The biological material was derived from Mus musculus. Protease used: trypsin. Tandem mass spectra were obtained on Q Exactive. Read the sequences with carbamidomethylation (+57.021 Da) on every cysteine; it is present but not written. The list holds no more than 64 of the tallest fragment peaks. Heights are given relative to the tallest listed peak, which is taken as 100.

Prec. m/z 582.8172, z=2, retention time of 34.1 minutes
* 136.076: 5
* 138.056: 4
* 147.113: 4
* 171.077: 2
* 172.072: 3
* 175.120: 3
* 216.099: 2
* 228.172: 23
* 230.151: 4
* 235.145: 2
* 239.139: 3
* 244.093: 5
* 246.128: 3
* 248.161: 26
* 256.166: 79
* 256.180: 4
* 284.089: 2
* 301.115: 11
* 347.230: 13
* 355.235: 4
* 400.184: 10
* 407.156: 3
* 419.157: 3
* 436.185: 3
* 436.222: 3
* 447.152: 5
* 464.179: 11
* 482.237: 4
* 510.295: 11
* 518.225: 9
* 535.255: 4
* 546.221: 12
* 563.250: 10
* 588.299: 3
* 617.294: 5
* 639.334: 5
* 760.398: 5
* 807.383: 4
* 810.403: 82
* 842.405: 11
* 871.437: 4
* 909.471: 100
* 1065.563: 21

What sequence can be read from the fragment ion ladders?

The neutral mass of the precursor (m/z 582.8172, 2+) is 1163.620 Da.

y series | from C-terminus | start H2O + H+ (19.018):
y1 147.113: +128.095 = K
y2 248.161: +101.048 = T
y3 347.230: +99.069 = V
y4 510.295: +163.065 = Y
y5 639.334: +129.039 = E
y7 810.403: +171.069 = perhaps G + N (order unknown)
y8 909.471: +99.068 = V
y ion 1065.563: +156.092 = perhaps R, or G + V (order unknown)
From the last y ion to the whole peptide (MH+): 99.06 = V

Beginning at a proton (1.007), read the b ions from the N-terminus:
b2 256.166: +255.159 = perhaps R + V (order unknown)
b3 355.235: +99.069 = V

From these steps alone: V[156.092]V[171.069]EYVTK.

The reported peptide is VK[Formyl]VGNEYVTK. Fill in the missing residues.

Gap 156.092 -> K[Formyl] (156.090)
Gap 171.069 -> GN (171.064)
The whole peptide comes to 1163.619 Da, against 1163.620 measured.

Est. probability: 90%
Fragment annotation:
| m/z | ion |
|---|---|
| 136.08 | immonium Y |
| 147.11 | y1 |
| 172.07 | internal GN |
| 216.10 | internal NE-28 |
| 228.17 | a2 |
| 230.15 | y2-18 |
| 239.14 | b2-17 |
| 244.09 | internal NE |
| 248.16 | y2 |
| 256.17 | b2 |
| 301.12 | internal GNE |
| 347.23 | y3 |
| 355.24 | b3 |
| 400.18 | internal VGNE |
| 407.16 | internal NEY |
| 464.18 | internal GNEY |
| 510.30 | y4 |
| 639.33 | y5 |
| 810.40 | y7 |
| 909.47 | y8 |
| 1065.56 | y9 |